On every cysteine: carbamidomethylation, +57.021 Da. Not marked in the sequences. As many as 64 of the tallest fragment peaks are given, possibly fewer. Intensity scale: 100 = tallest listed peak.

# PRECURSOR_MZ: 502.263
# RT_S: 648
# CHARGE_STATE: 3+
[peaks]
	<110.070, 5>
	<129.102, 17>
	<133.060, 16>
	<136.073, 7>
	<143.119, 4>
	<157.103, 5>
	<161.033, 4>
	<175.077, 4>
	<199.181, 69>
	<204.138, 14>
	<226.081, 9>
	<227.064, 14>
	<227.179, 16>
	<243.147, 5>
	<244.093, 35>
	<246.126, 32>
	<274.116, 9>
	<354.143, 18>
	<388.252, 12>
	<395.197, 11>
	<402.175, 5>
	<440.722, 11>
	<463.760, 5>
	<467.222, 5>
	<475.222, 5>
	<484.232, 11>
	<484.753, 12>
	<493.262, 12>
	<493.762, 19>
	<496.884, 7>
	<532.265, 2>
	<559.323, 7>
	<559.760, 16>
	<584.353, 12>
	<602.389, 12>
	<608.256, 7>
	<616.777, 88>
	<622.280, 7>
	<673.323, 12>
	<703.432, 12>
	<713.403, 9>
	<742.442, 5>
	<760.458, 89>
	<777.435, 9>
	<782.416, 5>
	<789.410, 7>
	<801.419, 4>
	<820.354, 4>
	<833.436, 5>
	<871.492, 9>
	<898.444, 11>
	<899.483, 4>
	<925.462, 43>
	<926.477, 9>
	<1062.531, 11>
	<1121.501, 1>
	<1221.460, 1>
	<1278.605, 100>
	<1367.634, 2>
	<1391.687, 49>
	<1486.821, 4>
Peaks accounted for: 584.353 y_5, 713.403 y_6 +E, 925.462 y_8 +PD, 1062.531 y_9 +H, 1278.605 y_11 +SE, 1391.687 y_12 +I, 227.179 b_2 +II, 199.181 a_2, 354.143 int SEH, 467.222 int ISEH, 110.070 immonium H
Sequence: IISEHPDEPNVVR [90%]
Elemental formula: C65H105N19O22
Order not shown by the fragments: S3-E4, P6-D7, P9-R13

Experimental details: The enzyme used for digestion was trypsin. Tandem mass spectra were obtained on TripleTOF 6600+.